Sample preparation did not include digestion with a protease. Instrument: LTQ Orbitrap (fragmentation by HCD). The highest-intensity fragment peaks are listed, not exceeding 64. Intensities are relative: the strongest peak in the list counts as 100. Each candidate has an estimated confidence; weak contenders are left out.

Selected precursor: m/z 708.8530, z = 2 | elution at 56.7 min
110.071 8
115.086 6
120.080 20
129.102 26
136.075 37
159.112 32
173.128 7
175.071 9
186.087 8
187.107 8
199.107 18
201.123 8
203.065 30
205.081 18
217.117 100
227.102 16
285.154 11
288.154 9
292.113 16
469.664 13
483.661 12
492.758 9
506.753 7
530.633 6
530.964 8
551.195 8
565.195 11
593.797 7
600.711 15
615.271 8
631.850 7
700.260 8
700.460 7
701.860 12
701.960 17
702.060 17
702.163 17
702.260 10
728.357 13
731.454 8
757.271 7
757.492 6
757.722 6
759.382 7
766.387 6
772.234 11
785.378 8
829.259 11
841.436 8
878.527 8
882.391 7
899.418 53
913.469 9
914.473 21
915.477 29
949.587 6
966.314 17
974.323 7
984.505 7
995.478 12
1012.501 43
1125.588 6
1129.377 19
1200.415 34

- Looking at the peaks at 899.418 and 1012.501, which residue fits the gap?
  Gap: 113.083 | Match: leucine or isoleucine (L/I) | Residue mass: 113.084

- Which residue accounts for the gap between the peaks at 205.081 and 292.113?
  A difference of 87.032 is observed; it matches serine (S), residue mass 87.032.

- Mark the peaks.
  186.087 → b2
205.081 → y2
285.154 → internal IGN
292.113 → y3
506.753 → b10++
615.271 → b6
728.357 → b7
785.378 → b8
882.391 → b9-NH3
899.418 → b9
984.505 → a10
995.478 → b10-NH3
1012.501 → b10
1125.588 → b11

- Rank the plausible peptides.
  ANGDKEIGNIISDA (confidence 99%)

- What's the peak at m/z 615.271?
  What appears at m/z 615.271 is b6, namely the first 6 residues (ANGDKE), charge 1+.

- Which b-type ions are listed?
  b2, b6, b7, b8, b9, b10 and b11.

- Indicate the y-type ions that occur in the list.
  y2 and y3.